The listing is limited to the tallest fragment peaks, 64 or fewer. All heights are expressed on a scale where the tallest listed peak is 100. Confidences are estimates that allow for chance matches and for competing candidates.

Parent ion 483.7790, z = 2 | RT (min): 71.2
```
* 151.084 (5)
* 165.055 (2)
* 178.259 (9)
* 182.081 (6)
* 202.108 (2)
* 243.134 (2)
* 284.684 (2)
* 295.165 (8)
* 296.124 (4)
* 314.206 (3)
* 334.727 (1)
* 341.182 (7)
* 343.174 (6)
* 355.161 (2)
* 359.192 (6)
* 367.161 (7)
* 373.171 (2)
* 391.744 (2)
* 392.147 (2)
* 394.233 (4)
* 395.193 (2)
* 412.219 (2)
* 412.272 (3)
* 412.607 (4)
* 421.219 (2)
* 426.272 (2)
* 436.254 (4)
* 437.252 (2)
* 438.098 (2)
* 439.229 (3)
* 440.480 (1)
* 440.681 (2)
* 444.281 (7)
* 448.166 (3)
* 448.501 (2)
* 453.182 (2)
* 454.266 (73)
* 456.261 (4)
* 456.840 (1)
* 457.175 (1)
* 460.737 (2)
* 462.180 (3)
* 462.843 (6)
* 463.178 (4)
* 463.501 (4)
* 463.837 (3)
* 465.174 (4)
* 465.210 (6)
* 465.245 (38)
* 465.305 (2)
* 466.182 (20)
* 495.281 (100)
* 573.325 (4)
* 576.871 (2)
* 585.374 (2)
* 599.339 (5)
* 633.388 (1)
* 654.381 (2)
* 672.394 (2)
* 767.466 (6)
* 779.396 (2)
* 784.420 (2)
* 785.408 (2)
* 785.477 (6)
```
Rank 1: SVTAITVLY (prob. 99%)
PTMs: none | Elemental formula: C45H75N9O14 | Calculated monoisotopic mass: 965.5433 Da | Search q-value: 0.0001 | Protein: Heme A synthase COX15 (COX15, Q7KZN9) | Protein positions: 333-341 | Organism: Homo sapiens | Stretches of unproven order: S1-A4
Identified fragments: {"y1+": 182.081, "y2+": 295.165, "y3+": 394.233, "y4+": 495.281, "b4+": 359.192, "b6+": 573.325, "b7+": 672.394, "b8+": 785.477, "b4-H2O+": 341.182, "b5-H2O+": 454.266, "b7-H2O+": 654.381, "b8-H2O+": 767.466, "int(ITV)": 314.206}

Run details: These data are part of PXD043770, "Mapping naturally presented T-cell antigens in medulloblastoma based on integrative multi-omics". Organism of origin: Homo sapiens. Sample conditions: material: brain tumor tissue; clinical group: medulloblastoma; extract: HLA class I immunoprecipitation (W6/32). The peptides were not produced by a protease digestion step. Instrument: Orbitrap Fusion Lumos, CID.